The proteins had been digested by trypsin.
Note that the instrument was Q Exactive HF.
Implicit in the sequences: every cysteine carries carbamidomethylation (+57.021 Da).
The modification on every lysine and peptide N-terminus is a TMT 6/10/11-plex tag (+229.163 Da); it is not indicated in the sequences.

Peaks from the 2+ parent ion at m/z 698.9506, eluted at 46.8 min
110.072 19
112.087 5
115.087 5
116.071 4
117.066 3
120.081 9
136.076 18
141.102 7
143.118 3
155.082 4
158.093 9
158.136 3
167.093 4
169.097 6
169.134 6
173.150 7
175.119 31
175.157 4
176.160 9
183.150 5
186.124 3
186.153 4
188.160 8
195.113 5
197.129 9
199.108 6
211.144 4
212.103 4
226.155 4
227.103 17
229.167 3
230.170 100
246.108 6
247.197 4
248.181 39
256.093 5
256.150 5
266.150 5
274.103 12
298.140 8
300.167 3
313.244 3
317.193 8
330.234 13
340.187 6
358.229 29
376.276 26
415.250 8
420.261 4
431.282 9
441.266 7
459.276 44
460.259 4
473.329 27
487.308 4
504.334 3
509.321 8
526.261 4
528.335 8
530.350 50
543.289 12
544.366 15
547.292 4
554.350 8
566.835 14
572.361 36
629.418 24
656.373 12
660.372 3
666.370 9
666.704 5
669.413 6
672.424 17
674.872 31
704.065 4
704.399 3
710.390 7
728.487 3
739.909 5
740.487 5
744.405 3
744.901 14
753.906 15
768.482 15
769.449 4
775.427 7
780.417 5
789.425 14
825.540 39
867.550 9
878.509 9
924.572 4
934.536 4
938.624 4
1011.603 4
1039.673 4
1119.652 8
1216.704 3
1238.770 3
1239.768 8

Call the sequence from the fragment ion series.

From precursor m/z 698.9506 and charge 2+, the neutral mass comes to 1395.887 Da.

The y ions, taken from the C-terminus, build up from water plus a proton (19.018):
y1 376.276: +357.258 = K(+229.16)
y2 473.329: +97.053 = P
y3 530.350: +57.021 = G
y4 629.418: +99.068 = V
y5 728.487: +99.069 = V
y6 825.540: +97.053 = P
y7 938.624: +113.084 = L/I
y8 1039.673: +101.049 = T
From the last y ion up to MH+: 357.22 = Q with the terminal +229.16

The b series goes from the N-terminus, and its starting value is a proton (1.007):
b1 358.229: +357.222 = Q with the terminal +229.16
b2 459.276: +101.047 = T
b3 572.361: +113.085 = L/I
b4 669.413: +97.052 = P
b5 768.482: +99.069 = V
b6 867.550: +99.068 = V
b7 924.572: +57.022 = G
From the last b ion to the whole peptide (MH+, less water): 454.31 = a gap, perhaps K(+229.16) + P

The match is the peptide QTLPVVGPK. Its calculated mass is 1395.886 Da. The masses do not tell L from I, so that choice is not read from the ladders.

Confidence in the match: 0.99
Ions assigned: 230.17 = whole tag; 330.23 = a1; 358.23 = b1; 376.28 = y1; 431.28 = a2; 441.27 = b2-H2O; 459.28 = b2; 473.33 = y2; 530.35 = y3; 544.37 = a3; 554.35 = b3-H2O; 572.36 = b3; 629.42 = y4; 669.41 = b4; 728.49 = y5; 740.49 = a5; 768.48 = b5; 825.54 = y6; 867.55 = b6; 924.57 = b7; 938.62 = y7; 1039.67 = y8